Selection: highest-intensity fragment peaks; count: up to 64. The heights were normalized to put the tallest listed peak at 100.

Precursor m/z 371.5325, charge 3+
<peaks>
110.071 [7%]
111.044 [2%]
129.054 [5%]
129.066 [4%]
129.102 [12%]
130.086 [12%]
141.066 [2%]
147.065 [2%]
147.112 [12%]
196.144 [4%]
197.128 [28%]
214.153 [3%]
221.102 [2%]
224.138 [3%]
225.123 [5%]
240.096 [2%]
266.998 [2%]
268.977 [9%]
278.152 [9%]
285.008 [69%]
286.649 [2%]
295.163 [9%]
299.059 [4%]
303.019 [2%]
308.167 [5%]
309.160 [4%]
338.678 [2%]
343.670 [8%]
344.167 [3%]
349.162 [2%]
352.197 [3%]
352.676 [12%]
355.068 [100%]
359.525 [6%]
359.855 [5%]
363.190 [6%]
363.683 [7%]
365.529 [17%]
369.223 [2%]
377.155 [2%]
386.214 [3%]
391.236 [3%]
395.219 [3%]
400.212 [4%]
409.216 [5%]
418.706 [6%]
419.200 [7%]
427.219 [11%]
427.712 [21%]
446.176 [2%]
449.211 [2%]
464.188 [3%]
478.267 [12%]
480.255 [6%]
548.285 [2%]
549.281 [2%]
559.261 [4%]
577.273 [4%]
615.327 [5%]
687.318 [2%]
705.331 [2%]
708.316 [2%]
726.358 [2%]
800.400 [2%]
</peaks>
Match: QLQQHSLMK - 99%
Modified residues: none; Chemical formula: C47H81N15O14S; Theoretical neutral mass: 1111.5808 Da; Precursor mass error: -4.6 ppm; Organism: Homo sapiens; Measured neutral mass: 1111.576 Da; Order not fixed by the main ion series: Q1-Q4
Annotated peaks:
y1	147.112
y2	278.152
y3	391.236
y4	478.267
y5	615.327
y5²⁺	308.167
y1-H2O	129.102
y1-NH3	130.086
y6-NH3	726.358
y6-H2O²⁺	363.190
y6-NH3²⁺	363.683
y7-H2O²⁺	427.219
y7-NH3²⁺	427.712
b2-H2O	224.138
b2-NH3	225.123
b3-H2O	352.197
b4-H2O	480.255
b5-H2O²⁺	309.160
b6-NH3	705.331
b6-H2O²⁺	352.676
b7-H2O²⁺	409.216
a2	214.153
precursor-H2O³⁺	365.529
imm. H	110.071

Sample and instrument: Species sampled: Homo sapiens. The protease used was trypsin. The method of fragmentation was HCD.